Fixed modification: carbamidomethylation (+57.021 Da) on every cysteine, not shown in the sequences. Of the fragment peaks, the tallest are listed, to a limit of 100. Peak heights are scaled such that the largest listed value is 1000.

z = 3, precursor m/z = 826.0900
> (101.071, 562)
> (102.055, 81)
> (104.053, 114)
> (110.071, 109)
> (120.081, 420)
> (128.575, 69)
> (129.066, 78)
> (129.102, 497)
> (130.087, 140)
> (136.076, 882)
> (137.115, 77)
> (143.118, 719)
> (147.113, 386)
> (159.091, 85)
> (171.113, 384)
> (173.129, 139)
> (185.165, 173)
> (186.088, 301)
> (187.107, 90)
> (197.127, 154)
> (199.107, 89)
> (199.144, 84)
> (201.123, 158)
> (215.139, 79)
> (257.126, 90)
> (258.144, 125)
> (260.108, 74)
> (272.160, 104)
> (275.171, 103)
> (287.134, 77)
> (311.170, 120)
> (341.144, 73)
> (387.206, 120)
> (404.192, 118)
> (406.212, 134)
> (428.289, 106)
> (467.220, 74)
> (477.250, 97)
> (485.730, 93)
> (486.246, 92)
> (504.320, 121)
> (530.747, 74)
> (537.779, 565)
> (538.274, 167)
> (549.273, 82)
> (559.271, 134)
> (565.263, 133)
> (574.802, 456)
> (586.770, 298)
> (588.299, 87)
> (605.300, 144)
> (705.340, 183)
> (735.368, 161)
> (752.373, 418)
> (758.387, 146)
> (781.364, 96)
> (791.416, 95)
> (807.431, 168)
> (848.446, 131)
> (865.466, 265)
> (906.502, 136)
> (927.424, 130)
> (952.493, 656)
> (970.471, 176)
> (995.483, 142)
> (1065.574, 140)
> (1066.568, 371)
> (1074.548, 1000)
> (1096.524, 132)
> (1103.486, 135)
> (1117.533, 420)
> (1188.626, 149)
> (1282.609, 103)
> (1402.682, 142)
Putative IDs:
1) VTGYRDPYTEQTISLFQAMKK	0.60
2) none of these	0.40
Observed mass: 2475.248 Da
Fragment annotation:
| m/z | ion |
|---|---|
| 147.113 | y1 +K |
| 201.123 | b2 +VT |
| 258.144 | b3 +G |
| 129.102 | y1-H2O |
| 130.087 | y1-NH3 |
| 173.129 | a2 |
| 101.071 | imm. Q |
| 102.055 | imm. E |
| 104.053 | imm. M |
| 120.081 | imm. F |
| 136.076 | imm. Y |

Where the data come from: Organism: Homo sapiens. Sample details: material: formalin-fixed paraffin-embedded tumor tissue; clinical group: diffuse large B-cell lymphoma; mixed: patient tumor and super-SILAC cell line standard; extract: tryptic peptides, strong anion exchange fractionation. Dissociation method: HCD.